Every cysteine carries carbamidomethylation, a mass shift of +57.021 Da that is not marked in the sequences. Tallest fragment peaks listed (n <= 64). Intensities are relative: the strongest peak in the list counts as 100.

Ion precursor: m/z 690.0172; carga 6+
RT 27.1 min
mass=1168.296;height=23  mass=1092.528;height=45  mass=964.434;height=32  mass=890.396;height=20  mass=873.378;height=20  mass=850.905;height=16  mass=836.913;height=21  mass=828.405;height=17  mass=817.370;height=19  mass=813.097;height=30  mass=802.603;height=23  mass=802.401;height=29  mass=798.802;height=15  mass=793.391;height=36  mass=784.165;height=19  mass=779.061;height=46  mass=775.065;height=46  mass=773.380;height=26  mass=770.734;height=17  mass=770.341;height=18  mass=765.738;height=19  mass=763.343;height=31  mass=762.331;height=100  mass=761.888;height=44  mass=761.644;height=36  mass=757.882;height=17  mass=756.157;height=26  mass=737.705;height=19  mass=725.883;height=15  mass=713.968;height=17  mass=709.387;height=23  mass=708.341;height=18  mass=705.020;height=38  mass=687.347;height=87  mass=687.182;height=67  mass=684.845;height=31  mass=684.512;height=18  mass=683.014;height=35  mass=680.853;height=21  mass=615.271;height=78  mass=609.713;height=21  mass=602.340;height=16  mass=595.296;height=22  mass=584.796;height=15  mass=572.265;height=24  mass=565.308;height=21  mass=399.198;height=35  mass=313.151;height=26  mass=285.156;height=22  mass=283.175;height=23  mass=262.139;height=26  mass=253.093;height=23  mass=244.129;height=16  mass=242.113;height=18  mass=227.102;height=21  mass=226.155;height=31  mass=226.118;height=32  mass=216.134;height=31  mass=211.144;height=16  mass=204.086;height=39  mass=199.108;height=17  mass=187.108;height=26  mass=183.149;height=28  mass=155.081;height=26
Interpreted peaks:
ion	m/z
y2	262.139
y3	399.198
y5	615.271
y6	762.331
y7	890.396
y22^3+	779.061
b2	244.129
b5	572.265
b8	817.370
b9	964.434
b10	1092.528
b11^2+	595.296
b13^2+	708.341
b14^2+	757.882
b15^2+	793.391
b16^2+	836.913
b21^3+	705.020
b23^3+	775.065
y7-17	873.378
b2-18	226.118
b2-17	227.102
b16-17^2+	828.405
a2	216.134
parent-17^6+	687.182
int. GP	155.081
int. PI-28	183.149
int. PT	199.108
int. PI	211.144
int. KP	226.155
int. PSG	242.113
int. HD	253.093
int. GPK	283.175
int. PSGA	313.151
parent-17^6+ M+1	687.347
ID: KDVNDTGSFKPPEVASKPSGAPIIGPKPTSQNQFSEHDK (firm, 99%)
Modifications: none
Chemical formula: C181H284N50O61
Mass error: -1.5 ppm
Intensity explained: 61%
Bond coverage: 18 of 38
Neutral mass: 4134.060 Da
Order not shown by the fragments: K1-D2, V3-D5, T6-S8, P12-E13, P18-A21, P22-I23, I24-N32, S35-E36, D38-K39

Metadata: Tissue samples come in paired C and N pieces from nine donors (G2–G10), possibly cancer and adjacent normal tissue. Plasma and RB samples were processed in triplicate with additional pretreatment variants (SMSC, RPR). Enzymatic digestion was performed using trypsin. Spectra were acquired by HCD fragmentation.